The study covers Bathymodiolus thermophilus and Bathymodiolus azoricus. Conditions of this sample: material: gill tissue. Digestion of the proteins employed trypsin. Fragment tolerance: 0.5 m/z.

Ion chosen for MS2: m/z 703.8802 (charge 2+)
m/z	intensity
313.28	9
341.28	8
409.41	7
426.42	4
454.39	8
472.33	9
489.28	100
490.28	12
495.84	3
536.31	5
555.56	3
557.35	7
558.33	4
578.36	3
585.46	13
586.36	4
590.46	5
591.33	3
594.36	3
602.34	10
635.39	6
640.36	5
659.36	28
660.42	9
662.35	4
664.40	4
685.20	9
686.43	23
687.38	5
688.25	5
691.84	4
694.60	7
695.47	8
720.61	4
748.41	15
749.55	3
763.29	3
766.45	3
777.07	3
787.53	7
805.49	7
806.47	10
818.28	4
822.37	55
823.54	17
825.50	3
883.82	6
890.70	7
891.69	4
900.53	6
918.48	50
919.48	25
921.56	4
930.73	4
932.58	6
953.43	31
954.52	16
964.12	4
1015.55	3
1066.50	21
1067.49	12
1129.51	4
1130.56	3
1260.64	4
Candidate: IGGLLMYGIPNMK
Conf.: 0.99
Not ruled out: none close
PTMs: none
Molecular formula: C64H107N15O16S2
Theoretical neutral mass: 1405.7462 Da
Precursor error: -0.2 ppm
Matched intensity: 69%
Backbone bonds with an ion: 10 of 12
Neutral mass: 1405.746 Da
What each peak is: 313.28 [a4], 341.28 [b4], 454.39 [b5], 489.28 [y4], 490.28 [y4 M+1], 557.35 [a6], 590.46 [y10^2], 602.34 [y5], 659.36 [y6], 660.42 [y6 M+1], 748.41 [b7], 749.55 [b7 M+1], 787.53 [b8-H2O], 822.37 [y7], 823.54 [y7 M+1], 900.53 [b9-H2O], 918.48 [b9], 919.48 [b9 M+1], 953.43 [y8], 954.52 [y8 M+1], 1015.55 [b10], 1066.50 [y9], 1067.49 [y9 M+1], 1129.51 [b11], 1130.56 [b11 M+1], 1260.64 [b12]